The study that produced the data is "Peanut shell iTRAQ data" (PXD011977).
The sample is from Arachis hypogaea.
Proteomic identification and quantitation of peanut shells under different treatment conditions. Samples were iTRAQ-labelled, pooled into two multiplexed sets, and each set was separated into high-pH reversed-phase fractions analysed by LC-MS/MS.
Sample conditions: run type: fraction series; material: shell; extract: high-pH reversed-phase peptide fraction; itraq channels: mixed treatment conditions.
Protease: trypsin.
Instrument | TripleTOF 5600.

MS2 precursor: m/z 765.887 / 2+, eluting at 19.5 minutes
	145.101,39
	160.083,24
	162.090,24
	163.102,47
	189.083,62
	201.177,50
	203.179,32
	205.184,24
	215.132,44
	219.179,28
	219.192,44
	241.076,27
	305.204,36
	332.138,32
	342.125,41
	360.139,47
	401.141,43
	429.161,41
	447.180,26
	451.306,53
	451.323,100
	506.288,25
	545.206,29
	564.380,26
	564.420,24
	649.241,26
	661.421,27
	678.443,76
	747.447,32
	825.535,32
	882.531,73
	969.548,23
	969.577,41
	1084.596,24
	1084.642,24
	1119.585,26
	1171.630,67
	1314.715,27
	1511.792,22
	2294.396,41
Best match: (ac)-TDTSDSGFNLK(itraq8)
ID confidence: 0.99
Elemental formula: C58[13C]7H103N16[15N]O25; Share of listed intensity explained: 39%; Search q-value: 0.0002; Measured neutral mass: 1529.759 Da; Order not fixed by the main ion series: T1-T3, G7-F8, N9-L10
Assignments:
y1: 451.323
y3: 678.443
y5: 882.531
y6: 969.577
y7: 1084.596
y8: 1171.630
b3: 360.139
b4: 447.180
b6: 649.241
y3-NH3: 661.421
b3-H2O: 342.125
b4-H2O: 429.161